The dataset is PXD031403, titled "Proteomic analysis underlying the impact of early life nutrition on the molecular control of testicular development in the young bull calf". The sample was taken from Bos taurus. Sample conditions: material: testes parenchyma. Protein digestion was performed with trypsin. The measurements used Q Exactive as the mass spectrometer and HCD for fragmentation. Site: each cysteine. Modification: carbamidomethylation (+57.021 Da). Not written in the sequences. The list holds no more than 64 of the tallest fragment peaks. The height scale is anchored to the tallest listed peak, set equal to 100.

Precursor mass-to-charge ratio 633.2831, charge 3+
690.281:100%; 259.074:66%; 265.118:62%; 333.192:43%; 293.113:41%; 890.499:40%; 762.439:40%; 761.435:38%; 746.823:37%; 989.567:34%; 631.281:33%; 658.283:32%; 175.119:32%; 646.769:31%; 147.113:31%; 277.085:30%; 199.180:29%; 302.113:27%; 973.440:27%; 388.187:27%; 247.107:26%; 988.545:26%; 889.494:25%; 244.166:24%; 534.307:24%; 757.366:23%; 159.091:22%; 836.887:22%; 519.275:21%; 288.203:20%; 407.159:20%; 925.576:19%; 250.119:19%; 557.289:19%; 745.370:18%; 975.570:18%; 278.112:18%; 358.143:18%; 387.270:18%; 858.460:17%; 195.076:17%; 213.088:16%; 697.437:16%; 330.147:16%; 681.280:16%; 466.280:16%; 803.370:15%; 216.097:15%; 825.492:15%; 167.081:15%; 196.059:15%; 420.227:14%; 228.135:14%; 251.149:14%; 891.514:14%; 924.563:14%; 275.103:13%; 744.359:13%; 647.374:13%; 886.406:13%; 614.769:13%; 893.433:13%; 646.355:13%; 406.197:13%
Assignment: EYLLSGDM[+15.9949]SEAEHCLK
ID confidence: 0.99
Molecular formula: C79H124N20O30S2
Calculated monoisotopic mass: 1896.8234 Da
Precursor mass error: +2.2 ppm
Share of listed intensity explained: 34%
Source protein: Programmed cell death protein 4 (PDCD4, A4IFD1)
Position in protein: 337-352
Order taken from the database: E1-Y2, G6-M8, A11-E12, C14-L15
Assigned peaks: 147.11: y1, 420.23: y3, 557.29: y4, 757.37: y6, 886.41: y7, 973.44: y8, 646.77: y11²⁺, 690.28: y12²⁺, 746.82: y13²⁺, 803.37: y14²⁺, 293.11: b2, 406.20: b3, 614.77: y11-CH4SO²⁺, 658.28: y12-CH4SO²⁺, 681.28: y12-H2O²⁺, 275.10: b2-H2O, 388.19: b3-H2O, 265.12: a2
Probably co-isolated: EM[+15.9949]VQNLM[+15.9949]VLR (2+, m/z 632.82): 175.12: y1, 277.09: b2, 288.20: y2, 387.27: y3, 534.31: y4, 761.44: y6, 889.49: y7